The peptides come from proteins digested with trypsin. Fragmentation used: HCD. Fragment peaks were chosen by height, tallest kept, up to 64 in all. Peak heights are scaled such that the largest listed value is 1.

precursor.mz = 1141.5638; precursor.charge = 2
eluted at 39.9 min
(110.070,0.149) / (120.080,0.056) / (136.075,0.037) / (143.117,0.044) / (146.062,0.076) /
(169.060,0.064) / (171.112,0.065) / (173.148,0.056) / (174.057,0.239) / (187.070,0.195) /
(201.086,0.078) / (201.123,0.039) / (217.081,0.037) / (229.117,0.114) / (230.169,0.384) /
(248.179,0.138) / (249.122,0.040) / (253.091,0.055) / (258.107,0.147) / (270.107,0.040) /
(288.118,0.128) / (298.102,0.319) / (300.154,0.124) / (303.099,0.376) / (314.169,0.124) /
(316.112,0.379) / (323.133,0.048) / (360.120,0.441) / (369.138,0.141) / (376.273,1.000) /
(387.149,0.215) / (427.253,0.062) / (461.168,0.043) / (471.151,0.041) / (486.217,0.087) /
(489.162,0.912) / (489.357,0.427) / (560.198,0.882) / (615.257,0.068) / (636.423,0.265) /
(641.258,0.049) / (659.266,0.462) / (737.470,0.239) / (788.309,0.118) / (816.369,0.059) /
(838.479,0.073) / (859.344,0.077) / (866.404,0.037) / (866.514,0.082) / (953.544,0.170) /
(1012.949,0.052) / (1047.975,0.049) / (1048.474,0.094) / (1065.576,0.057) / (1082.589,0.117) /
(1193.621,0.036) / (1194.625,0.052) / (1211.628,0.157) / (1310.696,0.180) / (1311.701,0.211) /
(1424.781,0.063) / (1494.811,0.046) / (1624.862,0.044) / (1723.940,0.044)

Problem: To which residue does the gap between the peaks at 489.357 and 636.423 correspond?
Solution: Spacing 147.066 -> phenylalanine (F), residue mass 147.068.

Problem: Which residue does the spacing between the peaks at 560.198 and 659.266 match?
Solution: The step is 99.068; valine (V) has residue mass 99.068 and matches it.

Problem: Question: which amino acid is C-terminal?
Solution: That is lysine (K).

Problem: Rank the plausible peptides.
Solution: (+42.01)-MEGEAVEAIVEESETFIK(+229.16)
Certainty: 99%

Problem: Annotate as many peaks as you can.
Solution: [(376.273, "y1"), (489.357, "y2"), (636.423, "y3"), (737.470, "y4"), (866.514, "y5"), (953.544, "y6"), (1082.589, "y7"), (1211.628, "y8"), (1310.696, "y9"), (1494.811, "y11"), (174.057, "b1"), (303.099, "b2"), (360.120, "b3"), (489.162, "b4"), (560.198, "b5"), (659.266, "b6"), (788.309, "b7"), (859.344, "b8"), (1193.621, "y8-H2O"), (471.151, "b4-H2O"), (641.258, "b6-H2O"), (146.062, "a1"), (461.168, "a4"), (143.117, "int. AV-CO"), (169.060, "int. EG-H2O"), (171.112, "int. AV"), (187.070, "int. EG"), (201.086, "int. EA"), (201.123, "int. VE-CO"), (217.081, "int. ES"), (229.117, "int. VE"), (249.122, "int. TF"), (258.107, "int. GEA"), (298.102, "int. EGE-H2O"), (300.154, "int. EAV"), (314.169, "int. EAI"), (316.112, "int. EGE"), (387.149, "int. EGEA"), (120.080, "imm F"), (230.169, "intact tag"), (1194.625, "y8-H2O iso1"), (1311.701, "y9 iso1")]

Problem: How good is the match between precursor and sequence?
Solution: Expected m/z 1141.5692; deviation -4.7 ppm.